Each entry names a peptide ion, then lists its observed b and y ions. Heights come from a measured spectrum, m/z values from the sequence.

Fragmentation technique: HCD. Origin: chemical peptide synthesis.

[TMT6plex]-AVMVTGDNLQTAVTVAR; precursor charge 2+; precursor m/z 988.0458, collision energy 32
175.119   375 "y1" / 301.207   874 "b1"
400.276   874 "b2" / 446.272   125 "y4"
531.316   999 "b3" / 630.385   749 "b4"
673.357   250 "y13^2+" / 717.425   125 "y7"
731.432   375 "b5" / 845.484   125 "y8"
903.481   500 "b7" / 1017.524   250 "b8"
1072.611   624 "y10" / 1130.608   125 "b9"
1244.659   375 "y12" / 1345.707   749 "y13"
1444.775   375 "y14" / 1575.816   500 "y15"
1674.884   250 "y16"

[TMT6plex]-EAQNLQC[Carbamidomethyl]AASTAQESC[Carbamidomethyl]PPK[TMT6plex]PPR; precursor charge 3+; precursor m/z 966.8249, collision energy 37
175.119   310 "y1" / 272.172   120 "y2"
359.213   320 "b1" / 369.224   639 "y3"
430.250   280 "b2" / 460.798   480 "y6^2+"
540.813   80 "y7^2+" / 558.308   360 "b3"
584.329   130 "y8^2+" / 672.351   729 "b4"
712.880   120 "y10^2+" / 785.435   729 "b5"
823.535   210 "y5" / 913.494   759 "b6"
920.588   999 "y6" / 993.490   90 "y16^2+"
1073.525   170 "b7" / 1080.619   240 "y7"
1144.562   220 "b8" / 1167.651   360 "y8"
1215.599   280 "b9" / 1265.625   100 "b19^2+"
1296.693   300 "y9" / 1302.631   130 "b10"
1362.678   80 "b21^2+" / 1424.752   260 "y10"
1474.716   80 "b12" / 1495.789   150 "y11"
1596.837   130 "y12" / 1602.774   80 "b13"
1683.869   130 "y13"

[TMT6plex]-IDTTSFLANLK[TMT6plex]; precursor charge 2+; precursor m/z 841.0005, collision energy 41
343.254   370 "b1" / 376.276   659 "y1"
458.281   999 "b2" / 489.360   340 "y2"
559.329   270 "b3" / 603.403   320 "y3"
660.377   260 "b4" / 674.440   350 "y4"
747.409   470 "b5" / 787.524   160 "y5"
894.477   400 "b6" / 934.592   70 "y6"
1007.561   300 "b7" / 1021.624   80 "y7"
1078.598   160 "b8" / 1122.672   40 "y8"
1192.641   130 "b9" / 1223.720   60 "y9"
1305.725   30 "b10" / 1338.747   40 "y10"

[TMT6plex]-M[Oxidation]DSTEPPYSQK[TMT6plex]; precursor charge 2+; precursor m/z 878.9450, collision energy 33
376.276   240 "y1" / 377.206   100 "b1"
426.245   10 "y5^2+" / 474.771   120 "y6^2+"
492.233   200 "b2" / 504.334   130 "y2"
579.265   50 "b3" / 591.366   210 "y3"
680.312   60 "b4" / 754.430   40 "y4"
809.355   440 "b5" / 851.482   150 "y5"
906.408   30 "b6" / 948.535   999 "y6"
1077.578   80 "y7" / 1166.524   20 "b8"
1178.625   50 "y8" / 1253.556   10 "b9"
1265.657   150 "y9" / 1380.684   50 "y10"

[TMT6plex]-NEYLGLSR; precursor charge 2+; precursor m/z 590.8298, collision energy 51
175.119   769 "y1" / 262.151   110 "y2"
273.174   10 "y5^2+" / 344.213   450 "b1"
375.235   30 "y3" / 432.257   90 "y4"
473.256   999 "b2" / 545.341   40 "y5"
636.319   410 "b3" / 708.404   50 "y6"
749.403   80 "b4" / 806.425   80 "b5"
837.446   10 "y7"

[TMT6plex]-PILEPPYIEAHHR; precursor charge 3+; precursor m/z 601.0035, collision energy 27
175.119   100 "y1" / 225.122   30 "y3^2+"
260.641   40 "y4^2+" / 312.178   90 "y2"
325.162   40 "y5^2+" / 381.704   90 "y6^2+"
440.307   110 "b2" / 449.237   100 "y3"
463.236   10 "y7^2+" / 511.762   120 "y8^2+"
520.274   150 "y4" / 553.391   220 "b3"
560.288   999 "y9^2+" / 649.316   250 "y5"
682.434   999 "b4" / 745.416   40 "b11^2+"
762.401   170 "y6" / 779.486   40 "b5"
813.946   20 "b12^2+" / 925.464   90 "y7"
1022.517   150 "y8" / 1039.603   90 "b7"
1119.569   40 "y9"

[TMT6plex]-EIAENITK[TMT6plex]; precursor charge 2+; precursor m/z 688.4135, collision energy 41
359.213   999 "b1" / 376.276   380 "y1"
472.297   470 "b2" / 477.323   500 "y2"
543.334   340 "b3" / 590.407   170 "y3"
672.377   420 "b4" / 704.450   230 "y4"
786.419   599 "b5" / 833.493   130 "y5"
899.504   170 "b6" / 904.530   230 "y6"
1000.551   70 "b7" / 1017.614   140 "y7"